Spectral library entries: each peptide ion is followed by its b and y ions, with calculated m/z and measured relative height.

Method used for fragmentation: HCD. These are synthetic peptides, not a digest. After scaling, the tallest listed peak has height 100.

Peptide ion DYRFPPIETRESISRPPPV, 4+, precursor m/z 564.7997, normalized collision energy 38
118.086	33	y1
215.139	36	y2
218.103	5	b3²⁺
279.098	4	b2
291.637	5	b4²⁺
312.192	19	y3
340.164	49	b5²⁺
388.690	23	b6²⁺
409.245	27	y4
435.199	58	b3
582.267	100	b4
616.651	52	b15³⁺
619.846	47	y11²⁺
649.002	31	b16³⁺
652.378	9	y6
679.320	5	b5
684.367	75	y12²⁺
740.910	46	y13²⁺
789.436	76	y14²⁺
852.494	6	y8
924.474	6	b15²⁺

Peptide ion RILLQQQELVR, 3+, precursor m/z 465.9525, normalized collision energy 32
175.119	32	y1
194.139	1	y3²⁺
248.684	2	b4²⁺
270.192	11	b2
274.187	19	y2
312.713	7	b5²⁺
376.742	3	b6²⁺
383.277	91	b3
387.271	35	y3
440.772	1	b7²⁺
496.361	100	b4
516.314	59	y4
624.419	55	b5
644.373	54	y5
752.478	12	b6
772.431	32	y6
880.536	2	b7
900.490	3	y7
1009.579	2	b8

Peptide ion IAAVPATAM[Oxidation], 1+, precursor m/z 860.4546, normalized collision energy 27
166.053	2	y1
185.128	1	b2
237.090	2	y2
256.166	9	b3
338.138	5	y3
355.234	5	b4
409.175	1	y4
452.287	1	b5
506.228	100	y5
523.324	2	b6
605.296	5	y6
624.372	2	b7
676.333	1	y7
695.409	2	b8
747.371	1	y8

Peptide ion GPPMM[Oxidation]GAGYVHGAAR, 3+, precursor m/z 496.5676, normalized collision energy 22
155.081	14	b2
252.134	2	b3
256.140	4	y5²⁺
374.215	5	y4
383.175	1	b4
415.717	3	y8²⁺
451.236	1	y9²⁺
479.746	6	y10²⁺
511.274	3	y5
530.210	2	b5
553.264	7	y11²⁺
557.744	1	b11²⁺
618.784	11	y12²⁺
667.311	100	y13²⁺
830.427	1	y8

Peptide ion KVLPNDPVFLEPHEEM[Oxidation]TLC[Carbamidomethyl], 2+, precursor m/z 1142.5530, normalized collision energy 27
179.048	5	y1
228.171	3	b2
292.133	3	y2
341.255	35	b3
393.180	1	y3
540.216	4	y4
552.350	3	b5
667.377	100	b6
669.258	4	y5
743.906	2	b13²⁺
798.301	3	y6
808.428	4	b14²⁺
863.499	15	b8
872.949	9	b15²⁺
935.360	4	y7
946.467	19	b16²⁺
972.429	32	y16²⁺
996.990	29	b17²⁺
1010.567	9	b9
1028.971	23	y17²⁺
1032.412	70	y8
1053.532	51	b18²⁺
1078.506	4	y18²⁺
1123.651	17	b10
1161.455	16	y9
1252.694	49	b11
1274.539	7	y10
1349.746	2	b12
1421.608	10	y11
1486.805	6	b13
1615.848	4	b14
1617.729	40	y13
1744.891	3	b15
1943.851	12	y16

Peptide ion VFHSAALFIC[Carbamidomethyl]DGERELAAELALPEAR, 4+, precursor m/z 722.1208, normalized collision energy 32
175.119	5	y1
236.629	16	y4²⁺
246.156	15	y2
293.171	5	y5²⁺
375.199	3	y3
384.203	7	b3
437.235	2	b8²⁺
471.235	4	b4
472.251	100	y4
493.777	2	b9²⁺
542.272	4	b5
573.792	1	b10²⁺
578.275	3	b15³⁺
585.336	34	y5
613.309	8	b6
615.970	2	b16³⁺
639.649	4	b17³⁺
656.373	48	y6
663.328	2	b18³⁺
726.393	11	b7
769.457	12	y7
784.426	1	y14²⁺
802.388	2	b14²⁺
805.411	1	b22³⁺
812.936	3	y15²⁺
866.909	13	b15²⁺
870.450	3	y16²⁺
873.462	11	b8
898.499	5	y8
923.451	14	b16²⁺
950.465	7	y17²⁺
958.970	24	b17²⁺
969.536	4	y9
986.546	6	b9
994.488	18	b18²⁺
1007.007	2	y18²⁺
1040.573	2	y10
1059.010	37	b19²⁺
1115.552	5	b20²⁺
1146.576	1	b10
1151.070	5	b21²⁺
1261.603	1	b11

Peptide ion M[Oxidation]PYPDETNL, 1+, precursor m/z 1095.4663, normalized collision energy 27
245.095	14	b2
347.193	6	y3
408.159	19	b3
620.238	5	b5
688.315	100	y6
749.281	6	b6
850.329	10	b7
851.378	27	y7
948.431	10	y8
964.372	4	b8

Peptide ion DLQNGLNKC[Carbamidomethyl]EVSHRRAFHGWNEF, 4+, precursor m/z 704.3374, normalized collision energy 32
166.086	100	y1
229.118	48	b2
357.177	18	b3
409.172	3	y3
471.220	4	b4
528.241	5	b5
641.325	3	b6
687.327	6	y16³⁺
721.692	13	b18³⁺
740.700	10	b19³⁺
782.043	19	y19³⁺
802.726	43	b20³⁺
820.058	42	y20³⁺
821.903	7	y13²⁺
840.740	51	b21³⁺
862.744	24	y21³⁺
883.754	45	b22³⁺
886.424	6	y14²⁺
904.453	6	b15²⁺
966.440	14	y15²⁺
1030.487	7	y16²⁺
1087.509	13	y17²⁺
1172.561	7	y19²⁺

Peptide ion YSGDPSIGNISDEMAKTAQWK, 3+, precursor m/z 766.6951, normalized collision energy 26
147.113	1	y1
251.103	25	b2
308.124	1	b3
333.192	3	y2
423.151	41	b4
461.251	1	y3
520.204	1	b5
532.288	2	y4
546.779	1	y9²⁺
604.292	1	y10²⁺
607.236	1	b6
633.336	3	y5
647.808	5	y11²⁺
704.350	1	y12²⁺
720.320	5	b7
761.372	14	y13²⁺
789.883	33	y14²⁺
832.468	2	y7
846.425	10	y15²⁺
889.941	10	y16²⁺
938.467	100	y17²⁺
963.508	3	y8
995.981	4	y18²⁺
1024.491	22	y19²⁺
1068.007	12	y20²⁺
1207.578	1	y10
1294.610	4	y11

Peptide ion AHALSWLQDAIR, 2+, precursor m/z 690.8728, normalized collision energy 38
175.119	76	y1
209.103	100	b2
280.140	57	b3
288.203	2	y2
359.240	32	y3
393.224	5	b4
454.243	1	b8²⁺
474.267	6	y4
602.326	6	y5
655.354	2	y11²⁺
715.410	13	y6
901.489	13	y7
988.521	41	y8
1022.505	7	b9
1101.605	23	y9
1172.642	42	y10

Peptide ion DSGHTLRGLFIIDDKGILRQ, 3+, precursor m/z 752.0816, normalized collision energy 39
147.076	39	y1
203.066	3	b2
303.178	8	y2
357.735	11	y6²⁺
384.193	4	b7²⁺
397.147	7	b4
412.704	22	b8²⁺
415.248	9	y7²⁺
416.262	17	y3
469.246	38	b9²⁺
472.762	5	y8²⁺
498.194	7	b5
529.346	8	y4
542.780	37	b10²⁺
586.367	100	y5
599.322	8	b11²⁺
714.462	80	y6
767.379	3	b7
824.401	9	b8
829.489	43	y7
879.025	6	y15²⁺
929.549	14	y16²⁺
937.485	22	b9
944.516	58	y8
1057.600	42	y9
1084.553	36	b10
1170.684	18	y10
1197.637	13	b11
1425.749	8	b13
1540.775	4	b14

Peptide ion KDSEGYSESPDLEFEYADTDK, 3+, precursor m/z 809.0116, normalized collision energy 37
147.113	41	y1
244.129	37	b2
262.140	57	y2
275.129	1	y5²⁺
331.161	16	b3
363.187	100	y3
384.164	1	b7²⁺
460.204	34	b4
478.214	83	y4
492.201	2	b9²⁺
517.225	11	b5
549.251	83	y5
680.289	38	b6
712.315	91	y6
767.321	21	b7
841.357	41	y7
896.363	27	b8
983.395	28	b9
988.426	51	y8
1080.448	2	b10
1117.468	21	y9
1195.475	38	b11
1230.552	6	y10
1308.559	4	b12
1345.579	6	y11
1437.602	5	b13
1442.632	3	y12

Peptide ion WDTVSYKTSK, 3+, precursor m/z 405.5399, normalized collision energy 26
147.113	26	y1
234.145	10	y2
302.114	4	b2
313.679	3	y5²⁺
335.193	32	y3
357.195	23	y6²⁺
406.729	32	y7²⁺
457.253	21	y8²⁺
463.287	21	y4
514.767	100	y9²⁺
626.351	27	y5
713.383	99	y6
812.451	28	y7

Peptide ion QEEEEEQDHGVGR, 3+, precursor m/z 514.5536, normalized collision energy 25
175.119	5	y1
232.140	4	y2
258.108	17	b2
263.148	7	y5²⁺
320.662	7	y6²⁺
384.691	24	y7²⁺
387.151	4	b3
388.230	13	y4
449.212	65	y8²⁺
513.734	100	y9²⁺
525.289	5	y5
578.255	80	y10²⁺
640.316	8	y6
642.776	77	y11²⁺
707.297	18	y12²⁺